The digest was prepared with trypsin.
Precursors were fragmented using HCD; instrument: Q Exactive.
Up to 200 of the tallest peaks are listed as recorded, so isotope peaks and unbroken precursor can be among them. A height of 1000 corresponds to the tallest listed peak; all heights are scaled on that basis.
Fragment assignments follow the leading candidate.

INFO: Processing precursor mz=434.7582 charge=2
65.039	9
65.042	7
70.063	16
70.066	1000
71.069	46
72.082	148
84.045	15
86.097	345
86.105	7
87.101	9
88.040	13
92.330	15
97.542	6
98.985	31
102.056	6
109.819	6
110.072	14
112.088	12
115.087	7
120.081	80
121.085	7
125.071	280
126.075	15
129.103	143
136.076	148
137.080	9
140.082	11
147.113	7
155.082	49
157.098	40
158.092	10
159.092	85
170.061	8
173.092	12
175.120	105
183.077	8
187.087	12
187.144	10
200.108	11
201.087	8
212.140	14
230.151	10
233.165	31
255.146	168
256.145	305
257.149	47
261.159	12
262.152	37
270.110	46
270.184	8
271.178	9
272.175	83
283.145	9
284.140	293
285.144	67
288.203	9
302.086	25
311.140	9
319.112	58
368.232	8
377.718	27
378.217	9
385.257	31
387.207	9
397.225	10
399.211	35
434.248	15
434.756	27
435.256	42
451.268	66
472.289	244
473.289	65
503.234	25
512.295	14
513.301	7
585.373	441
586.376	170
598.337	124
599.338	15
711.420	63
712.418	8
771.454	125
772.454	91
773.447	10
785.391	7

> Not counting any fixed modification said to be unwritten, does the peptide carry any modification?
No modifications to list.

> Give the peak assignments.
175.12  y1+
272.18  y2+
385.26  y3+
472.29  y4+
585.37  y5+
771.45  y6+
284.14  b2+
397.23  b3+
158.09  y1-NH3+
255.15  y2-NH3+
368.23  y3-NH3+
377.72  y6-NH3++
256.15  a2+
434.76  prec++
387.21  internal-WIS
70.07  immonium P
86.10  immonium L/I
112.09  immonium R-NH3
159.09  immonium W
71.07  immonium P isotope
87.10  immonium L/I isotope
257.15  a2+ isotope
285.14  b2+ isotope
378.22  y6-NH3++ isotope
473.29  y4+ isotope
586.38  y5+ isotope
772.45  y6+ isotope

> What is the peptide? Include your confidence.
PWISLPR
ID confidence: probable

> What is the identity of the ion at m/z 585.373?
At m/z 585.373 the ion is y5+, which denotes the last 5 residues (ISLPR), charge 1+.

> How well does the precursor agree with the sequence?
The expected m/z is 434.7556, making the error +6.0 ppm.